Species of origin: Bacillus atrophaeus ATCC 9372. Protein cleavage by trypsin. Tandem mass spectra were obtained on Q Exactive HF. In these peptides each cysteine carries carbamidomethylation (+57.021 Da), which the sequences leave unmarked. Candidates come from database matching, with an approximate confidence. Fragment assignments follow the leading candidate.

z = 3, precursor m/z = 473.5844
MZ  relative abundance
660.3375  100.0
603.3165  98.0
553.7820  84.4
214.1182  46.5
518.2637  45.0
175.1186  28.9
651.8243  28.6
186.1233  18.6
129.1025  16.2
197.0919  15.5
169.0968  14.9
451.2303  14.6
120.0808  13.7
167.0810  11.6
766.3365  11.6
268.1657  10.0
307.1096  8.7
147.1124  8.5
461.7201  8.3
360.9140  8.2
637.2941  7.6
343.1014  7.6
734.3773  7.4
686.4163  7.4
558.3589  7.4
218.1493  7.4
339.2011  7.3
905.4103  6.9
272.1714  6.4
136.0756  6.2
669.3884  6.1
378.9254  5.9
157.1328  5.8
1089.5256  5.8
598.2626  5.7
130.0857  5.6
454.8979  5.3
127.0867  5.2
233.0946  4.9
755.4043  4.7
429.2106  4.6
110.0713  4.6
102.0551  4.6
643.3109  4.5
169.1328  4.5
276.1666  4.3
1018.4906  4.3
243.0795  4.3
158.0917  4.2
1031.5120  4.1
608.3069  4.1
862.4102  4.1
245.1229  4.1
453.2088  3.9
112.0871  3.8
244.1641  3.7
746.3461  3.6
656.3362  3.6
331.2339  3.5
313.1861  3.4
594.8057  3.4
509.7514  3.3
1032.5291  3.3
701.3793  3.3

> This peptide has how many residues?
Peptide length = 12 residues.

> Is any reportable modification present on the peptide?
None to report.

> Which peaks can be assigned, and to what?
660.3375 = y11^2+, 603.3165 = y10^2+, 553.7820 = y9^2+, 214.1182 = b2, 518.2637 = y8^2+, 175.1186 = y1, 651.8243 = y11-NH3^2+, 186.1233 = a2, 197.0919 = b2-NH3, 451.2303 = y3, 120.0808 = immonium F, 766.3365 = y6, 461.7201 = y7^2+, 637.2941 = y5, 905.4103 = y7-NH3, 1089.5256 = y9-NH3, 102.0551 = immonium E, 1018.4906 = y8-NH3, 158.0917 = y1-NH3, 453.2088 = y7-NH3^2+, 112.0871 = immonium R-NH3, 313.1861 = b3, 594.8057 = y10-NH3^2+, 509.7514 = y8-NH3^2+

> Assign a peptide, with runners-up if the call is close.
VNVAIREGEFER
How sure: very strong

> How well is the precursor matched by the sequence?
m/z calculated: 473.5844. Resulting error: 0.0 ppm.

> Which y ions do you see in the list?
y1, y3, y5, y6, y7, y8, y9, y10 and y11.

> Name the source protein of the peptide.
2,3-bisphosphoglycerate-independent phosphoglycerate mutase (gpmI, A0ABN3ZDW6), residues 82 to 93.